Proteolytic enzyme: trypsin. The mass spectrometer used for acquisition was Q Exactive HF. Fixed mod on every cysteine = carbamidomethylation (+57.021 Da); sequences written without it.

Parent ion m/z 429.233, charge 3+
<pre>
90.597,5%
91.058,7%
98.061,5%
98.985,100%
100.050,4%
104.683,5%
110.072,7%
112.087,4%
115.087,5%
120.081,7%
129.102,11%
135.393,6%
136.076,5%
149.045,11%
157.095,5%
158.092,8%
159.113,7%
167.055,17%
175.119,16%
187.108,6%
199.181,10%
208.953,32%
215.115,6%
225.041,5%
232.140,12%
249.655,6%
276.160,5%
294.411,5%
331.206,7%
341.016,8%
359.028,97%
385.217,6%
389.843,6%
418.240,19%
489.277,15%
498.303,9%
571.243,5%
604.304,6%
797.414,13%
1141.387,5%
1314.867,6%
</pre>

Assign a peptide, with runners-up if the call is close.
LLRDPSDASVGR (almost certain, 99%)

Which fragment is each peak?
418.240 y4, 175.119 y1, 489.277 y5, 797.414 b7, 232.140 y2, 199.181 a2, 498.303 b4, 158.092 y1-NH3, 331.206 y3, 215.115 y2-NH3, 249.655 b4^2, 385.217 internal LRD, 604.304 y6, 112.087 imm. R-NH3

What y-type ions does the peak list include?
y1, y2, y3, y4, y5 and y6.

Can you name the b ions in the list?
b4 and b7.

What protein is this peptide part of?
Secretogranin-1 (Chgb, O35314, Rattus norvegicus), residues 85 to 96.